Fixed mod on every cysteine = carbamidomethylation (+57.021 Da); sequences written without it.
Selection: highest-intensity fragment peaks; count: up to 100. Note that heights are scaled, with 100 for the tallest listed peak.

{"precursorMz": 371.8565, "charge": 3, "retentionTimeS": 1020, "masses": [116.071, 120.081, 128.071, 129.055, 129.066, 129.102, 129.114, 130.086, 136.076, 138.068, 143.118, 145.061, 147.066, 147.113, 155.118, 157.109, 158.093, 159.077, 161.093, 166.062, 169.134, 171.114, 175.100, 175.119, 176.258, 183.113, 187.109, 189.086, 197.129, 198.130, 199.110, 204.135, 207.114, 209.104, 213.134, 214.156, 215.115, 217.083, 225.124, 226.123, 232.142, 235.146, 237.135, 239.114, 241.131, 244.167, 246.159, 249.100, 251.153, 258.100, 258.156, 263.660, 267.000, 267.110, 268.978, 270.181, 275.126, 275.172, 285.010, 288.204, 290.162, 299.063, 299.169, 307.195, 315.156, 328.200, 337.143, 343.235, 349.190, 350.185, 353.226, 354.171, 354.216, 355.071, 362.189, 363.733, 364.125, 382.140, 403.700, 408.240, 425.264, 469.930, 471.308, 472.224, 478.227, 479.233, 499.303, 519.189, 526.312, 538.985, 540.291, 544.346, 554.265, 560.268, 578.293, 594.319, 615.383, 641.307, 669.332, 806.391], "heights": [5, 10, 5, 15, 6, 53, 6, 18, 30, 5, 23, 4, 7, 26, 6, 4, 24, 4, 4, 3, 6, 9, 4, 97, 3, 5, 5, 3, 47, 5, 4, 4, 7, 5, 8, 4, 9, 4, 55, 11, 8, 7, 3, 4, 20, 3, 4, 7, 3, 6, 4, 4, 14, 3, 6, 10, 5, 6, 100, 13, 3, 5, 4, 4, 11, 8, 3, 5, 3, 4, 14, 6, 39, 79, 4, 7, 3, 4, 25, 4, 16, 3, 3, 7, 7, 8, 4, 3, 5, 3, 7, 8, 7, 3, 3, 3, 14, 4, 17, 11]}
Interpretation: AVHHEDHLR (0.99)
Modified residues: none
Chemical formula: C47H72N18O14
Precursor error: +0.1 ppm
Matched intensity: 25%
Specificity: one end was not made by the enzyme
Stretches of unproven order: A1-V2
Fragment ions: 175.119 y1; 403.700 y6^2+; 158.093 y1-17; 143.118 a2; 669.332 y5; 425.264 y3; 288.204 y2; 315.156 y7^3+; 806.391 y6; 171.114 b2; 213.134 y3^2+; 540.291 y4; 472.224 y7^2+; 129.114 imm. R; 382.140 int(HED); 408.240 y3-17; 157.109 y1-18; 290.162 b3-18; 364.125 int(HED-18)

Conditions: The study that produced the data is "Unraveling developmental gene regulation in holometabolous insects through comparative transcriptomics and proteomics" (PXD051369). Organism of origin: Bombyx mori. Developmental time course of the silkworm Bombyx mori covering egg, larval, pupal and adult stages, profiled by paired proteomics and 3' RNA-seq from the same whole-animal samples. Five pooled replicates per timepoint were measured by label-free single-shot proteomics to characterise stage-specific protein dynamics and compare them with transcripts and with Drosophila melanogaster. The sample: material: whole animal; time: pupa, day 3 post-pupation; stage: pupa. Cleavage enzyme: trypsin. Instrument = Orbitrap Exploris 480; fragmentation = HCD.